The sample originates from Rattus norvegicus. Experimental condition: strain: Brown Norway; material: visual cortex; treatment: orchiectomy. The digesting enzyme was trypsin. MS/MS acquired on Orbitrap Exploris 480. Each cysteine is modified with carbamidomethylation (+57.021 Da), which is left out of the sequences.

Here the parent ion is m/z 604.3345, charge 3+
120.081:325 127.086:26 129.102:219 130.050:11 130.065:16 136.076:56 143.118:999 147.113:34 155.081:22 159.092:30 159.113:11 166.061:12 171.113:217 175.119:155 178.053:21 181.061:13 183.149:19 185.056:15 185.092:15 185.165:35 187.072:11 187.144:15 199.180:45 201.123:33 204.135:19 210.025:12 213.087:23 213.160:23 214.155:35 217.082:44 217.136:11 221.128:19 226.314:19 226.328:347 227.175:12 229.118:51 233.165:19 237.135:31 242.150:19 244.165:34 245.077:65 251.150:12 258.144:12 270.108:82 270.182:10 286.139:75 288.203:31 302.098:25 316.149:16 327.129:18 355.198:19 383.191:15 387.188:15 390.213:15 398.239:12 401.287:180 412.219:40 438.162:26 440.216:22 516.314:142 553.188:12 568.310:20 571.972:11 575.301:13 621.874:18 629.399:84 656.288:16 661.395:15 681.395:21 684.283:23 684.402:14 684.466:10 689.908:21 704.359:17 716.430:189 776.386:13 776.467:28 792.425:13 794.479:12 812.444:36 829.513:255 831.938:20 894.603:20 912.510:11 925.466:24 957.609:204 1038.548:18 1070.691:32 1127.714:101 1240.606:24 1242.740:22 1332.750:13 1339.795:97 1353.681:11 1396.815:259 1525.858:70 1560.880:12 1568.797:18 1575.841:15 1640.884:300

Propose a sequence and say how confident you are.
GIDEGPDGLKLISDIIR
Probability correct: 90%
Runners-up: GIDEGPDGLKLSIDIIR 5%
Two adjacent residues could be the other way round.

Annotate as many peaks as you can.
m/z 175.119: y(1) +R
m/z 288.203: y(2) +I
m/z 401.287: y(3) +I
m/z 516.314: y(4) +D
m/z 716.430: y(6) +IS
m/z 829.513: y(7) +L
m/z 957.609: y(8) +K
m/z 1070.691: y(9) +L
m/z 1127.714: y(10) +G
m/z 1242.740: y(11) +D
m/z 621.874: y(11) 2+
m/z 1339.795: y(12) +P
m/z 1396.815: y(13) +G
m/z 1525.858: y(14) +E
m/z 1640.884: y(15) +D
m/z 171.113: b(2) +GI
m/z 286.139: b(3) +D
m/z 684.283: b(7)
m/z 661.395: y(12)-H2O 2+
m/z 689.908: y(13)-H2O 2+
m/z 143.118: a(2)
m/z 258.144: a(3)
m/z 656.288: a(7)
m/z 127.086: int GP-CO
m/z 155.081: int GP
m/z 185.092: int PD-CO
m/z 187.072: int EG
m/z 199.180: int LI-CO
m/z 201.123: int IS
m/z 213.087: int PD
m/z 217.082: int DE-CO
m/z 227.175: int LI
m/z 229.118: int ID
m/z 245.077: int DE
m/z 270.108: int GPD
m/z 302.098: int DEG
m/z 316.149: int ISD
m/z 327.129: int GPDG
m/z 383.191: int PDGL

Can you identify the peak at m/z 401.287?
Peak m/z 401.287 -> y(3): the last 3 residues (IIR), charge 1+.

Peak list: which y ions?
y1, y2, y3, y4, y6, y7, y8, y9, y10, y11, y12, y13, y14 and y15.

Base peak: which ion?
The ion a(2) accounts for m/z 143.118: the first 2 residues (GI), charge 1+, minus CO.

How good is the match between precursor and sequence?
Computed m/z 604.3352, giving -1.1 ppm error.